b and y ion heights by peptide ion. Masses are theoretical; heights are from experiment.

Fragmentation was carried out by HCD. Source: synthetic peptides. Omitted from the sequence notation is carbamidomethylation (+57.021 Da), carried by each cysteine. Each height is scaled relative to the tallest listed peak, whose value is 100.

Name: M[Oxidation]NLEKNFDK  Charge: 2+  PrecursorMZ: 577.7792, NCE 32
147.113	77	y1+
262.086	84	b2+
262.140	52	y2+
375.170	52	b3+
409.208	31	y3+
447.240	16	y7++
504.261	15	y8++
523.251	74	y4+
632.307	8	b5+
651.346	56	y5+
746.350	9	b6+
780.389	100	y6+
893.473	72	y7+
1007.516	29	y8+
1008.445	24	b8+

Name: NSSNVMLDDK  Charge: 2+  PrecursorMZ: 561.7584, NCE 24
147.113	9	y1+
202.082	62	b2+
262.140	22	y2+
289.114	7	b3+
377.167	26	y3+
403.157	9	b4+
417.705	2	y7++
461.221	3	y8++
490.251	31	y4+
502.226	21	b5+
504.737	12	y9++
621.291	74	y5+
633.266	3	b6+
720.360	31	y6+
834.403	48	y7+
921.435	100	y8+
976.404	3	b9+
1008.467	16	y9+

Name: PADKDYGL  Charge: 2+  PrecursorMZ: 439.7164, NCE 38
132.102	100	y1+
169.097	52	b2+
189.123	62	y2+
264.127	13	b5++
284.124	65	b3+
298.158	5	y5++
345.658	4	b6++
352.187	9	y3+
374.169	5	b7++
527.246	32	b5+
595.309	35	y5+
690.309	6	b6+
710.336	27	y6+
747.331	8	b7+
781.373	36	y7+

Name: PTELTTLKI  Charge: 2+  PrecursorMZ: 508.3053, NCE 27
132.102	22	y1+
199.108	46	b2+
260.197	59	y2+
328.150	32	b3+
373.281	9	y3+
441.234	27	b4+
442.758	9	b8++
474.329	10	y4+
542.282	12	b5+
575.376	28	y5+
643.330	17	b6+
688.460	33	y6+
756.414	25	b7+
817.503	83	y7+
884.509	12	b8+
918.551	100	y8+

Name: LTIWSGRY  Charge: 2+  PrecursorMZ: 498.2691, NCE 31
182.081	3	y1+
215.139	31	b2+
334.661	3	y5++
391.203	5	y6++
395.204	9	y3+
482.236	53	y4+
514.302	2	b4+
668.315	100	y5+
781.399	51	y6+
882.447	19	y7+

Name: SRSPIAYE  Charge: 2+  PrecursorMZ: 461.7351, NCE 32
148.060	43	y1+
214.616	1	b4++
244.140	6	b2+
306.677	1	b6++
311.124	29	y2+
331.172	7	b3+
428.225	1	b4+
541.309	29	b5+
612.346	100	b6+
775.410	19	b7+

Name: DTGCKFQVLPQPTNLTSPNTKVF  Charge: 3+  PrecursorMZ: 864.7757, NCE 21
166.086	5	y1+
468.716	14	b8++
525.258	19	b9++
637.814	14	b11++
659.854	33	y12++
705.393	14	y6+
772.409	100	y14++
792.425	10	y7+
828.951	24	y15++
837.356	5	b7+
850.427	19	b15++
893.473	19	y8+
936.424	33	b8+
944.467	5	b17++
1049.508	71	b9+
1274.620	14	b11+
1318.700	14	y12+

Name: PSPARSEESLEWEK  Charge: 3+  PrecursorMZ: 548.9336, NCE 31
147.113	9	y1+
185.092	18	b2+
276.155	5	y2+
462.235	8	y3+
591.277	3	y4+
592.283	4	b11++
682.328	4	y11++
685.323	1	b12++
704.361	1	y5+
730.854	100	y12++
774.370	43	y13++
791.393	2	y6+
920.436	1	y7+
1183.559	2	b11+

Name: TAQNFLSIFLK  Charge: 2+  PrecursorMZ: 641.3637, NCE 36
147.113	62	y1+
173.092	69	b2+
260.197	56	y2+
301.151	17	b3+
407.265	90	y3+
415.194	7	b4+
520.349	29	y4+
562.262	7	b5+
607.381	100	y5+
675.346	2	b6+
720.465	69	y6+
867.534	48	y7+
981.577	53	y8+
1109.635	14	y9+
1180.672	2	y10+

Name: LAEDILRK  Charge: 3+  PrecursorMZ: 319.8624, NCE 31
147.113	14	y1+
185.128	8	b2+
265.195	13	y4++
303.214	22	y2+
322.708	17	y5++
387.229	9	y6++
416.298	59	y3+
422.748	15	y7++
429.198	3	b4+
529.382	41	y4+
644.409	100	y5+
773.452	20	y6+

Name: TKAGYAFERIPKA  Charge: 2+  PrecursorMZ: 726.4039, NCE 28
218.150	15	y2+
230.150	64	b2+
301.187	27	b3+
315.203	58	y3+
521.272	13	b5+
576.314	9	y10++
584.388	16	y5+
592.309	10	b6+
611.833	29	y11++
675.880	18	y12++
681.880	69	b12++
713.430	17	y6+
860.499	31	y7+
931.536	58	y8+
1094.599	12	y9+
1137.605	39	b10+
1151.621	57	y10+
1222.658	100	y11+

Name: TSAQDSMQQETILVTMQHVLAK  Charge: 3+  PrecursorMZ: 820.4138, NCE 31
147.113	15	y1+
189.087	47	b2+
218.150	21	y2+
260.124	4	b3+
331.234	24	y3+
388.183	14	b4+
430.302	20	y4+
464.258	14	y8++
503.210	13	b5+
513.792	10	y9++
567.361	28	y5+
570.334	9	y10++
677.400	8	y12++
695.420	19	y6+
721.282	7	b7+
741.921	3	y13++
805.950	6	y14++
826.460	27	y7+
849.341	7	b8+
869.980	3	y15++
927.508	100	y8+
977.399	5	b9+
979.016	6	y17++
1026.576	78	y9+
1036.529	11	y18++
1100.559	5	y19++
1136.077	4	y20++
1139.661	83	y10+
1252.745	23	y11+
1353.792	22	y12+
1482.835	13	y13+
1610.893	6	y14+

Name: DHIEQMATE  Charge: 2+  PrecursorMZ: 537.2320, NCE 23
148.060	85	y1+
249.108	99	y2+
253.093	11	b2+
312.143	2	b5++
320.145	10	y3+
366.177	9	b3+
377.663	7	b6++
413.182	22	b7++
463.705	34	b8++
495.220	8	b4+
623.278	30	b5+
754.319	43	b6+
825.356	100	b7+
926.404	34	b8+

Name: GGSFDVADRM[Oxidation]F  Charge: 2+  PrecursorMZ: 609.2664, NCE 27
115.050	1	b2+
166.086	3	y1+
202.082	14	b3+
313.122	4	y2+
349.151	3	b4+
377.681	2	y6++
453.209	2	b9++
464.178	15	b5+
469.223	12	y3+
508.729	6	y8++
526.727	2	b10++
552.245	2	y9++
563.246	9	b6+
584.250	32	y4+
634.283	2	b7+
655.287	100	y5+
754.355	45	y6+
869.382	62	y7+
905.411	4	b9+
1016.451	9	y8+
1052.447	2	b10+
1103.483	1	y9+